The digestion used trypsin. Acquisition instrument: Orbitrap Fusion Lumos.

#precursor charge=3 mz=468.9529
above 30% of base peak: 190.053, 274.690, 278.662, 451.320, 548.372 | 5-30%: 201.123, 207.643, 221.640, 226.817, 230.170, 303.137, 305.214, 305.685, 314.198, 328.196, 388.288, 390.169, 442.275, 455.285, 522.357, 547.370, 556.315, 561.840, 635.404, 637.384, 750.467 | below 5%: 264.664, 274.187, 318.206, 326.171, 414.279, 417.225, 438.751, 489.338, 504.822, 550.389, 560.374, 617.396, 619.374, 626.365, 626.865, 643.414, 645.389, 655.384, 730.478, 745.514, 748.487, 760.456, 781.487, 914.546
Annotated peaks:
- 278.662: b2++
- 451.320: y1
- 442.275: b1
- 637.384: y3
- 522.357: y2
- 328.196: b3++
- 556.315: b2
- 221.640: b1++
- 750.467: y4
- 305.214: intact tag
- 414.279: a1
- 655.384: b3
- 619.374: y3-H2O
Candidate sequences:
* (tmtpro)-HNVLN(deam)AK(tmtpro) (very strong)
Theoretical neutral mass: 1403.8382 Da; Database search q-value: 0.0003; Measured neutral mass: 1403.837 Da